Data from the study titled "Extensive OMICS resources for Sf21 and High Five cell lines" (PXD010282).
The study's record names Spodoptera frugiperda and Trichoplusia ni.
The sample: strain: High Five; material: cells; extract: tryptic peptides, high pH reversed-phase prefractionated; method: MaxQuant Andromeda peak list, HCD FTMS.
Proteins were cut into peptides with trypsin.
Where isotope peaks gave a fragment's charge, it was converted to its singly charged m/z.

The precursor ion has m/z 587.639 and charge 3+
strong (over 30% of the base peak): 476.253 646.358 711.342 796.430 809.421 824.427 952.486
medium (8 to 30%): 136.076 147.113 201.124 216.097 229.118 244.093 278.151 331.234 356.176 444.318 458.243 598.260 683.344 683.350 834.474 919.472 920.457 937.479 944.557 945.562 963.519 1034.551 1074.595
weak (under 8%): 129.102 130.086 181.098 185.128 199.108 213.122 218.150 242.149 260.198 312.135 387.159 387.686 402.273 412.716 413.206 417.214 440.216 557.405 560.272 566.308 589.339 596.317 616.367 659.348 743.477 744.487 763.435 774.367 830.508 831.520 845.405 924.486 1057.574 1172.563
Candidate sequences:
- N(deam)DRPGGLLQYGIPTMK	0.98
PTMs: deamidation on N1 | Calculated mass: 1759.8927 Da | Backbone bonds with an ion: 10 of 15 | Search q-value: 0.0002 | Observed mass: 1759.895 Da
Annotated peaks: b7+ 711.342, y4+ 476.253, y7+ 809.421, b8+ 824.427, b9+ 952.486, y6+ 646.358, a8+ 796.430, y8-NH3+ 920.457, b6+ 598.260, immonium Y 136.076, b13-NH3++ 683.344, y8+ 937.479, y4-H2O+ 458.243, y1+ 147.113, y8-H2O+ 919.472, y2+ 278.151, b7++ 356.176, a9+ 924.486, y5+ 589.339, b8++ 412.716, y1-H2O+ 129.102, internal LQ 242.149, b3+ 387.159, y1-NH3+ 130.086, b11+ 1172.563, y3-H2O++ 181.098, internal PT 199.108